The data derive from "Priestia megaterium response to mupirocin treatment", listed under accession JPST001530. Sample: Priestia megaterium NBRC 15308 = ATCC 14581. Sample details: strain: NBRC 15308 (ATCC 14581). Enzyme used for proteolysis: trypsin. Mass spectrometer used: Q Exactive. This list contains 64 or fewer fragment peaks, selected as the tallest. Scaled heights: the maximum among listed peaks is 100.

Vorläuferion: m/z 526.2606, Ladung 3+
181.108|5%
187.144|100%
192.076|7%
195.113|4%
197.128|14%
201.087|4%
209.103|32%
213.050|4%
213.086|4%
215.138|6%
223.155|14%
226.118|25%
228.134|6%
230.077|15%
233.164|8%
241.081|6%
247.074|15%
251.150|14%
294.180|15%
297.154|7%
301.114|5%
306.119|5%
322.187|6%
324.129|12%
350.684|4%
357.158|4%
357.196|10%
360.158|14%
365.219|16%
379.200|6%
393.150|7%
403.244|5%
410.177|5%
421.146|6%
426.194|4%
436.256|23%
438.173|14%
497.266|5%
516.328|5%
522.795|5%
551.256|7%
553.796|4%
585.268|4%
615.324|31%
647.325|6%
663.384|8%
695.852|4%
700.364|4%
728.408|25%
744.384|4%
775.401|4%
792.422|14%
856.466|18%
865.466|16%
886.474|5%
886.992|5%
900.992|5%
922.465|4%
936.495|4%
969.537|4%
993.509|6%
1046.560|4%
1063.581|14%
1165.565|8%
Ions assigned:
247.074: b2
294.180: y2
360.158: b3
365.219: y3
436.256: y4
585.268: b5
663.384: y6
775.401: y7-NH3
792.422: y7
Best match: MDIPQAEENLAAFK (almost certain)
Theoretical neutral mass: 1575.7603 Da
Mass error: -0.2 ppm
Intensity explained: 17%
Bonds covered: 8 of 13
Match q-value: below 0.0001
Protein's organism: Priestia megaterium
Order not shown by the fragments: M1-D2, P4-Q5, A6-E7, N9-L10, F13-K14